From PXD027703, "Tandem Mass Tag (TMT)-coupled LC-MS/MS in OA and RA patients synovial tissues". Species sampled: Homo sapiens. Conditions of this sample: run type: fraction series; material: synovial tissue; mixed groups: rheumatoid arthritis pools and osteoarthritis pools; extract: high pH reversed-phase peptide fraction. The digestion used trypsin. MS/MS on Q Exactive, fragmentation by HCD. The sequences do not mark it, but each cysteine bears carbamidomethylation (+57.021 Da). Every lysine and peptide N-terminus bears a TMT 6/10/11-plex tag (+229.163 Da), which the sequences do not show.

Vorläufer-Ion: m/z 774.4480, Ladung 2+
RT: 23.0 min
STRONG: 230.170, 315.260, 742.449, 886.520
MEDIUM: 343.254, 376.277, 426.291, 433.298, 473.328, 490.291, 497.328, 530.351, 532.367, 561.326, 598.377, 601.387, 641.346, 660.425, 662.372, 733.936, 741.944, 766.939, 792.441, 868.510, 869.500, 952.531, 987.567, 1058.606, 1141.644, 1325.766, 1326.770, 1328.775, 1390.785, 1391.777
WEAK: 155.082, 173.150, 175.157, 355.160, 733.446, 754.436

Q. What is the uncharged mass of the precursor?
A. Evaluating 2 × (m/z − 1.00728) gives 1546.881 Da.

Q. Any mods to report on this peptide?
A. Yes, it bears oxidation on M2.

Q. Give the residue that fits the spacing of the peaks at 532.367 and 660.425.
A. Peak-to-peak difference 128.058; matches glutamine (Q), residue mass 128.059.

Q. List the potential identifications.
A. IM(+15.99)ATPEQVGK
Assignment confidence: 0.99

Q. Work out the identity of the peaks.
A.
376.277: y1+
433.298: y2+
532.367: y3+
660.425: y4+
886.520: y6+
987.567: y7+
1058.606: y8+
343.254: b1+
490.291: b2+
561.326: b3+
662.372: b4+
868.510: y6-H2O+
869.500: y6-NH3+
1141.644: y9-CH4SO+
426.291: b2-CH4SO+
497.328: b3-CH4SO+
598.377: b4-CH4SO+
952.531: b7-CH4SO+
315.260: a1+
742.449: prec-CH4SO++
355.160: int(PEQ)
230.170: tag ion

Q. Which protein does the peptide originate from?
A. X-ray repair cross-complementing protein 6 (XRCC6, P12956), residues 452 to 461.